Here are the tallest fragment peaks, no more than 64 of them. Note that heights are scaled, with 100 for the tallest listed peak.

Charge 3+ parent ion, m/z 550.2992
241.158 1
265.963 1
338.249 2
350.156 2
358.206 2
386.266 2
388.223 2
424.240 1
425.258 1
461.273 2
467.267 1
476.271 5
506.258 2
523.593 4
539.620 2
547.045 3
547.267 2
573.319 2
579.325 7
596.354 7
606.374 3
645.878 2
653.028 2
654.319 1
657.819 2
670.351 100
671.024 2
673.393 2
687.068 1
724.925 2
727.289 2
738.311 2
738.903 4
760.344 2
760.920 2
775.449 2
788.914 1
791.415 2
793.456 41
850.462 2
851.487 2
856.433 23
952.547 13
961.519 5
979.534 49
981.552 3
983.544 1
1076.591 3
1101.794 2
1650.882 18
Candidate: TALHGVK(+86.04)WPQSNPK (prob. 0.40); else anything else (prob. 0.60)
Measured neutral mass: 1647.876 Da
Assigned peaks:
y3	358.21
b7-18^2+	388.22
b6	579.33
y6	670.35
y12^2+	738.90
b7-18	775.45
b7	793.46
y7	856.43
b8-18	961.52
b8	979.53
b9	1076.59

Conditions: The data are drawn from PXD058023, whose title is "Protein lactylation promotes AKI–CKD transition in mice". Organism(s): Mus musculus. Proteins were subjected to digestion with trypsin. The peptides were measured on timsTOF Pro. Fragment peaks have been charge-reduced to 1+ wherever their charge could be determined.